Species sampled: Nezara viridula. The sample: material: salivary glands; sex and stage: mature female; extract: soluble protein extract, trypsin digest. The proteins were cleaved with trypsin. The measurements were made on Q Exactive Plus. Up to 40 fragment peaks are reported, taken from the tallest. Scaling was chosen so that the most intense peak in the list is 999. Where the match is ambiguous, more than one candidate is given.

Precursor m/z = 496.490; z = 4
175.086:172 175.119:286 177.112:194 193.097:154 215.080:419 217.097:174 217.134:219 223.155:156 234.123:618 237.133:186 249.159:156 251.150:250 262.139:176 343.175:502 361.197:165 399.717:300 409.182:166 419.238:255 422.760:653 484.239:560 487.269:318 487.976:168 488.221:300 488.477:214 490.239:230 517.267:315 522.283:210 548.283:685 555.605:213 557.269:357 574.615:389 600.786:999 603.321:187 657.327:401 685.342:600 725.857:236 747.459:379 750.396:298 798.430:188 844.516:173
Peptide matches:
  NFGDVHISGEELHEMLR | very strong, 99%
Formula: C85H131N25O28S
Monoisotopic mass: 1981.9316 Da
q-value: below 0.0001
Neutral mass: 1981.931 Da
Order not shown by the fragments: N1-F2, G9-E11, M15-L16
Annotated peaks: y1 (175.119); int HI-CO (223.155); a2 (234.123); int VH (237.133); int HI (251.150); y5 2+ (343.175); y6 2+ (399.717); int GDVH (409.182); y3 (419.238); y12 3+ (484.239); y13 3+ (517.267); y4 (548.283); y14 3+ (555.605); y9 2+ (557.269); y15 3+ (574.615); y10 2+ (600.786); y11 2+ (657.327); y5 (685.342); y12 2+ (725.857); y6 (798.430)